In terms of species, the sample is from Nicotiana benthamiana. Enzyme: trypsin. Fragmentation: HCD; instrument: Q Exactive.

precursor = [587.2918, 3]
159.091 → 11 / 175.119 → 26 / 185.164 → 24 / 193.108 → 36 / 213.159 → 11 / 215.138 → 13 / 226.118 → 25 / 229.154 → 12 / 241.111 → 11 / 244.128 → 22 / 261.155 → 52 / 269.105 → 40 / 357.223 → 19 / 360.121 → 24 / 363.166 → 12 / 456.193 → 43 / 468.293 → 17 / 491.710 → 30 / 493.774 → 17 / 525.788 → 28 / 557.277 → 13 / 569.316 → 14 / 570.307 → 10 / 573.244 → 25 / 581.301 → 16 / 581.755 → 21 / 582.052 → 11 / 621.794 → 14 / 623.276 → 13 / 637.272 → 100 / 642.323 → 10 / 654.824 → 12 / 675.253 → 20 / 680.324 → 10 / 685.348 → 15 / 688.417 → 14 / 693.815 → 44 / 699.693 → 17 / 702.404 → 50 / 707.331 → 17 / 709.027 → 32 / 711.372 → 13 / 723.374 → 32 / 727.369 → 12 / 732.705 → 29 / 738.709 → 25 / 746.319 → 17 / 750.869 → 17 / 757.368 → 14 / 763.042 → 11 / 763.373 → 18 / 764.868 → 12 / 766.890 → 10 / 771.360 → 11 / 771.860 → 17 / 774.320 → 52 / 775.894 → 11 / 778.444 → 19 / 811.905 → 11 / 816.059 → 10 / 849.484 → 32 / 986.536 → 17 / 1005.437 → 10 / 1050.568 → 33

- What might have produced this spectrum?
  HMEGYGVHAYQLINK
Certainty: 99%

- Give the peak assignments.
  261.155 y2; 778.444 y6; 849.484 y7; 986.536 y8; 493.774 y8²⁺; 811.905 y14²⁺; 269.105 b2; 675.253 b6; 774.320 b7; 456.193 b8²⁺; 491.710 b9²⁺; 573.244 b10²⁺; 637.272 b11²⁺; 693.815 b12²⁺; 244.128 y2-NH3; 241.111 a2; 363.166 int. AYQ